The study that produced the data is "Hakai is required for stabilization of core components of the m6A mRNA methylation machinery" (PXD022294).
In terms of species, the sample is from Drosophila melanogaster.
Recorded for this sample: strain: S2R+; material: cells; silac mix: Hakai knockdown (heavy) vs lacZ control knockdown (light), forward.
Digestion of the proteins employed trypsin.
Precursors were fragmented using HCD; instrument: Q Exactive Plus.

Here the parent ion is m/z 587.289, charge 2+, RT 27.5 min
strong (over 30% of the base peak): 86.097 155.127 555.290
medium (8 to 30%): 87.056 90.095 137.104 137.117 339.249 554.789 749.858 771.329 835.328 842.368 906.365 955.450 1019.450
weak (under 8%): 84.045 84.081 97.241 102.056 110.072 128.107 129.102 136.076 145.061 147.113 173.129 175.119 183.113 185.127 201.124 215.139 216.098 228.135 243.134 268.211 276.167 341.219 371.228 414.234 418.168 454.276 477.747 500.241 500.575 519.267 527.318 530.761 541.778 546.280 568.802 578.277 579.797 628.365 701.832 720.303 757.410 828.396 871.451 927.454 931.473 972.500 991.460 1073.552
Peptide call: R[Label:13C(6)15N(4)]M[Oxidation]NYEDAIK[Label:13C(6)15N(2)] (prob. 98%)
Modifications: a heavy SILAC label on R1, oxidation on M2 and a heavy SILAC label on K9; Explained intensity: 65%; Cleavages seen: 4 of 8; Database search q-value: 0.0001; Organism: Drosophila melanogaster; Stretches of unproven order: R1-E5
Assignments: parent-CH4SO++ = 555.29, y1 = 155.13, imm(L/I) = 86.10, b7 = 906.37, y1-H2O = 137.12, b8 = 1019.45, b6 = 835.33, y3 = 339.25, imm(N) = 87.06, b7-CH4SO = 842.37, b8-CH4SO = 955.45, b6-CH4SO = 771.33, y2 = 268.21, parent-H2O++ = 578.28, a8 = 991.46, b6++ = 418.17, imm(Y) = 136.08, imm(E) = 102.06, y4 = 454.28, imm(E-H2O) = 84.05, b5 = 720.30